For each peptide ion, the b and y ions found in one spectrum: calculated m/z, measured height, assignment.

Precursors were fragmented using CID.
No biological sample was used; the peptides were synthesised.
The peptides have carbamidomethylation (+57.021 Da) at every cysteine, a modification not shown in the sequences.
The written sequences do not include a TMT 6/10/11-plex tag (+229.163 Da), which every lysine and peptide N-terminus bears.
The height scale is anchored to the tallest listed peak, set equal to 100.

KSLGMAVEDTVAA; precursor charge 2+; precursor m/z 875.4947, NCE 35
523.825:7 b6^2
573.359:12 b7^2
587.428:3 b1
637.881:17 b8^2
674.460:1 b2
695.394:55 b9^2
745.918:58 b10^2
775.383:1 y8
787.544:6 b3
795.452:60 b11^2
830.971:100 b12^2
844.566:4 b4
975.606:3 b5
1046.643:4 b6
1145.712:6 b7
1274.754:2 b8
1389.781:1 b9
1490.829:1 b10

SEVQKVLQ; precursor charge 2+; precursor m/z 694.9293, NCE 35
317.202:2 b1
446.245:8 b2
515.818:28 b5^2
545.313:4 b3
565.353:64 b6^2
621.895:100 b7^2
673.372:9 b4
716.487:4 y4
844.545:5 y5
943.614:7 y6
1030.630:1 b5
1072.656:2 y7
1129.698:2 b6
1242.782:1 b7

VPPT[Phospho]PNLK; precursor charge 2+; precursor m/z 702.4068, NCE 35
329.239:91 b1
350.731:1 y4^2
376.276:59 y1
426.291:5 b2
441.238:2 y5^2
489.360:99 y2
523.344:2 b3
538.291:100 y7^2
603.403:10 y3
801.411:1 b5
881.469:2 y5
915.454:3 b6
978.522:26 y6
1028.538:8 b7
1075.575:78 y7

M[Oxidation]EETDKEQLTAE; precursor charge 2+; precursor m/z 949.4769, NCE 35
377.206:3 b1
506.248:6 b2
561.288:3 y5
604.815:5 b6^2
635.291:10 b3
669.337:27 b7^2
690.330:5 y6
696.856:2 y10^2
733.366:58 b8^2
736.339:10 b4
761.378:3 y11^2
789.908:44 b9^2
840.432:89 b10^2
851.365:68 b5
1047.588:100 y7
1162.615:5 y8
1208.623:5 b6
1263.663:13 y9
1337.666:3 b7
1392.706:6 y10
1521.748:5 y11
1679.856:11 b10

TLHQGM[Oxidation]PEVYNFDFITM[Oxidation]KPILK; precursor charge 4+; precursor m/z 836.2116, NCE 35
291.184:3 b3^2
331.218:5 b1
355.213:10 b4^2
376.276:23 y1
383.724:32 b5^2
444.302:15 b2
457.242:72 b6^2
473.312:13 y8^3
489.360:17 y2
505.768:5 b7^2
528.881:13 y5^2
570.289:48 b8^2
581.361:28 b3
602.444:17 y3
609.700:3 y11^3
619.824:70 b9^2
647.714:7 y12^3
652.922:32 y7^2
699.497:57 y4
701.355:38 b10^2
702.069:10 y13^3
709.419:38 b4
735.092:12 y14^3
758.377:37 b11^2
766.441:13 b5
778.106:7 y15^3
782.999:32 y9^2
810.457:65 y16^3
840.512:3 y10^2
859.468:7 y17^3
878.476:2 y18^3
881.783:33 b18^3
889.424:23 b13^2
913.476:72 b6
914.046:45 y11^2
921.162:8 y19^3
951.829:13 b20^3
962.959:18 b14^2
966.848:12 y20^3
971.068:47 y12^2
989.523:7 b21^3
1010.529:8 b7
1019.501:27 b15^2
1052.599:87 y13^2
1056.755:10 y5
1070.025:7 b16^2
1102.134:40 y14^2
1143.542:5 b17^2
1166.655:10 y15^2
1203.790:3 y6
1215.181:100 y16^2
1238.640:3 b9
1317.210:8 y18^2
1322.171:3 b18^2
1370.698:2 b19^2
1401.703:3 b10
1515.746:7 b11